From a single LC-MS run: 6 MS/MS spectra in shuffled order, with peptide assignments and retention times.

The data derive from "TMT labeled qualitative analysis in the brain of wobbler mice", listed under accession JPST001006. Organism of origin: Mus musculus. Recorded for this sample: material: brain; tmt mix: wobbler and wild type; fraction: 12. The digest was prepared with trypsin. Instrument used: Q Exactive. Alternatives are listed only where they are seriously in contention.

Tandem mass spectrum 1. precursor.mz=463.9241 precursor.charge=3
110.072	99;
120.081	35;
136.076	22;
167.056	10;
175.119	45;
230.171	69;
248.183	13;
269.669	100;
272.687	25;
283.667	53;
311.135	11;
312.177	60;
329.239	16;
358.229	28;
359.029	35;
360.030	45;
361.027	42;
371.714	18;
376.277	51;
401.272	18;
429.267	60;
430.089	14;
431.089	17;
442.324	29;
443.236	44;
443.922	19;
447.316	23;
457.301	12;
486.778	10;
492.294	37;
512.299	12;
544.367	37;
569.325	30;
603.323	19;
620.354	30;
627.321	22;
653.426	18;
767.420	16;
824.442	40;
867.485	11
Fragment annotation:
mz,ion
175.119,y(1) +R
492.294,y(4) +GFL
620.354,y(5) +Q
767.420,y(6) +F
824.442,y(7) +G
358.229,b(1) +[+229.1629]-Q
429.267,b(2) +A
283.667,b(3)++ +H
312.177,b(4)++ +G
603.323,y(5)-NH3
401.272,a(2)
110.072,immonium H
120.081,immonium F
230.171,whole tag
Best candidate: [+229.1629]-QAHGFQGFLR - 0.99
Retention time: 30.0 min

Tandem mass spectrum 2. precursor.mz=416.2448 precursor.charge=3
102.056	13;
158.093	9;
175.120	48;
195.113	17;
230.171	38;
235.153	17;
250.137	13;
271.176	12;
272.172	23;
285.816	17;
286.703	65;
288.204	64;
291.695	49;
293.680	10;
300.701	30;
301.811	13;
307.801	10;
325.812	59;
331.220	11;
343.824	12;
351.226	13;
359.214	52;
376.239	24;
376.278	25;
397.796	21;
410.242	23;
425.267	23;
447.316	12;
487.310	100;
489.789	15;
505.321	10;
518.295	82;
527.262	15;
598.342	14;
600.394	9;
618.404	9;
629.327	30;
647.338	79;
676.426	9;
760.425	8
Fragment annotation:
mz,ion
175.120,y(1) +R
288.204,y(2) +L
518.295,y(4) +TE
647.338,y(5) +E
760.425,y(6) +I
487.310,b(2) +EK[+229.1629]
600.394,b(3) +I
300.701,b(3)++
158.093,y(1)-NH3
271.176,y(2)-NH3
629.327,y(5)-H2O
235.153,b(2)-H2O++
291.695,b(3)-H2O++
102.056,a(1)
410.242,parent-H2O+++
230.171,whole tag
Best candidate: EK[+229.1629]IETELR - 0.99
Retention time: 20.3 min

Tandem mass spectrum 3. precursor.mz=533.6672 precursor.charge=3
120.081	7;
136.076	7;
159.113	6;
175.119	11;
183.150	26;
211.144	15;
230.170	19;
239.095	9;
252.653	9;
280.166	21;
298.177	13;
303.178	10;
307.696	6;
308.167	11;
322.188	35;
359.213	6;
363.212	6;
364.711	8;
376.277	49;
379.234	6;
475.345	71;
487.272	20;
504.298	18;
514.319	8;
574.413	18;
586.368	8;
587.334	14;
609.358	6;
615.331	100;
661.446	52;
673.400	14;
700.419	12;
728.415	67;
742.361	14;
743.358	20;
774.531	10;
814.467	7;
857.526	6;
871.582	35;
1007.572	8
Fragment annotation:
mz,ion
376.277,y(1) +K[+229.1629]
475.345,y(2) +V
574.413,y(3) +V
661.446,y(4) +S
774.531,y(5) +L
871.582,y(6) +P
359.213,b(1) +[+229.1629]-E
487.272,b(2) +Q
615.331,b(3) +Q
728.415,b(4) +I
1007.572,b(7)-H2O
587.334,a(3)
700.419,a(4)
183.150,IP-CO internal
211.144,IP internal
280.166,PLS-H2O internal
298.177,PLS internal
230.170,whole tag
Best candidate: [+229.1629]-EQQIPLSVVK[+229.1629] - 0.99
Retention time: 36.8 min

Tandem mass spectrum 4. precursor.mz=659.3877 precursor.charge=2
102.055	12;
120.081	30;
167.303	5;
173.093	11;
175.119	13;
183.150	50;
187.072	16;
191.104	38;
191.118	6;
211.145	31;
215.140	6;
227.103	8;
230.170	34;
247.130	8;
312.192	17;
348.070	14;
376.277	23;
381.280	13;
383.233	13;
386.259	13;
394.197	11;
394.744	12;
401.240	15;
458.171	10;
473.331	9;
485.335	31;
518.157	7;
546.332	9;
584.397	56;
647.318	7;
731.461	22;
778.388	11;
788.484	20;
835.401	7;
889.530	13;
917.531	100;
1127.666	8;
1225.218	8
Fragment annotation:
mz,ion
191.104,y(2) +TA
401.240,y(4) +PI
386.259,b(2) +[+229.1629]-GV
485.335,b(3) +V
584.397,b(4) +V
731.461,b(5) +F
788.484,b(6) +G
917.531,b(7) +E
1127.666,b(9) +PI
173.093,y(2)-H2O
383.233,y(4)-H2O
889.530,a(7)
183.150,PI-CO internal
187.072,GE internal
211.145,PI internal
215.140,IT internal
227.103,EP internal
312.192,PIT internal
102.055,immonium E
120.081,immonium F
230.170,whole tag
Best candidate: [+229.1629]-GVVVFGEPITA - 0.99
Retention time: 47.8 min

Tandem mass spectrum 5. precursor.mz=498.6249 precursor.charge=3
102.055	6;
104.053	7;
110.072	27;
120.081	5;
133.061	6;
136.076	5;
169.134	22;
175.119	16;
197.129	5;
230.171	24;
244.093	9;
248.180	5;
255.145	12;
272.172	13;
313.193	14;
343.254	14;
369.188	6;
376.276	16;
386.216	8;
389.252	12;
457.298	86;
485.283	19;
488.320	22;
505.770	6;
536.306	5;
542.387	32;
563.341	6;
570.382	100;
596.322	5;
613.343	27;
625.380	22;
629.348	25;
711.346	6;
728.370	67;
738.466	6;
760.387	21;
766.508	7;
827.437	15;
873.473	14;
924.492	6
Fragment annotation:
mz,ion
175.119,y(1) +R
272.172,y(2) +P
386.216,y(3) +N
485.283,y(4) +V
613.343,y(5) +Q
728.370,y(6) +N[+0.9840]
827.437,y(7) +V
924.492,y(8) +P
343.254,b(1) +[+229.1629]-L
457.298,b(2) +N
570.382,b(3) +I
766.508,b(5) +PV
255.145,y(2)-NH3
369.188,y(3)-NH3
596.322,y(5)-NH3
711.346,y(6)-NH3
542.387,a(3)
169.134,PV-CO internal
197.129,PV internal
244.093,N[+0.9840]Q internal
230.171,whole tag
Best candidate: [+229.1629]-LNIPVN[+0.9840]QVNPR - 0.99
Retention time: 34.1 min

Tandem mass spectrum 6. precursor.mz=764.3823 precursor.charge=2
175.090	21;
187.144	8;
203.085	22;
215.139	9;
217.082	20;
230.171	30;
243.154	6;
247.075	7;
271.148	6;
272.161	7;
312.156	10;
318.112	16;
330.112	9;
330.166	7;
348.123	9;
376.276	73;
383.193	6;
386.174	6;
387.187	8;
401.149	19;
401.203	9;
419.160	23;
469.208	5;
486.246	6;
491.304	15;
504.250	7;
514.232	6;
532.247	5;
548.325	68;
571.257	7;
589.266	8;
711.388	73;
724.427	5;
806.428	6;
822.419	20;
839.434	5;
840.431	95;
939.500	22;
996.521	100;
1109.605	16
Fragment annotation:
mz,ion
376.276,y(1) +K[+229.1629]
491.304,y(2) +D
548.325,y(3) +G
711.388,y(4) +Y
840.431,y(5) +E
939.500,y(6) +V
996.521,y(7) +G
1109.605,y(8) +L
203.085,b(2) +AM
318.112,b(3) +D
419.160,b(4) +T
532.247,b(5) +L
589.266,b(6) +G
822.419,y(5)-H2O
401.149,b(4)-H2O
514.232,b(5)-H2O
571.257,b(6)-H2O
175.090,a(2)
504.250,a(5)
187.144,TL-CO internal
215.139,TL internal
217.082,DT internal
247.075,MD internal
272.161,TLG internal
312.156,DTL-H2O internal
330.112,MDT-H2O internal
330.166,DTL internal
348.123,MDT internal
387.187,DTLG internal
230.171,whole tag
Best candidate: AMDTLGVEYGDK[+229.1629] - 0.99
Retention time: 31.6 min